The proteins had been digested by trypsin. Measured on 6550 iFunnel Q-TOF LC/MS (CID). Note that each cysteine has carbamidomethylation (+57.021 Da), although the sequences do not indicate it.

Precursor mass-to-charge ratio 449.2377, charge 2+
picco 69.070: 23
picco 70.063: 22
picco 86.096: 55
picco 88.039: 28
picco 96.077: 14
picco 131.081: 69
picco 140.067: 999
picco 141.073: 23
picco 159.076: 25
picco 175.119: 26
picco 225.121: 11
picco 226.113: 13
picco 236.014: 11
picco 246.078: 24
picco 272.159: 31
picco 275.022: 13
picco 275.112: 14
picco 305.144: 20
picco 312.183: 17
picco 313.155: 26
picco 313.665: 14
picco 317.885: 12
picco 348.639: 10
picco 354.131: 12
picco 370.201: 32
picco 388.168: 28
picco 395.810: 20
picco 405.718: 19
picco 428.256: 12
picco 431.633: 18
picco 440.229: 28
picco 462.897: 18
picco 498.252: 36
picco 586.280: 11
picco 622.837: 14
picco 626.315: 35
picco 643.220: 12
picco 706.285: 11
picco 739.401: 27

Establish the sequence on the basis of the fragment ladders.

Neutral mass 896.461 Da (precursor m/z 449.2377, 2+).

y ladder, read from the C-terminal end, beginning with water plus a proton (19.018):
y1 175.119: +156.101 = R
y2 312.183: +137.064 = H
y3 498.252: +186.069 = W
y4 626.315: +128.063 = Q
y5 739.401: +113.086 = L/I
Spacing between the final y ion and MH+: 158.07 = a gap that could be A + S, or G + T

The b ladder begins at 1.007 (a proton) and is read from the N-terminus:
b2 159.076: +158.069 = a gap that could be A + S, or G + T
b3 272.159: +113.083 = L/I

Partial sequence: (158.069 Da)LQWHR. L = Leu or Ile.

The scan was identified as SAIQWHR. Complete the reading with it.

- SA: calculated 158.069, observed 158.069
Whole peptide: calculated 896.462 Da, measured 896.461.

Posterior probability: 0.99
Assigned peaks:
131.08	a2
86.10	imm(L/I)
498.25	y3
626.32	y4
370.20	y5^2
272.16	b3
440.23	precursor-H2O^2
739.40	y5
175.12	y1
159.08	b2
305.14	y4-NH3^2
405.72	y6^2
312.18	y2
313.67	y4^2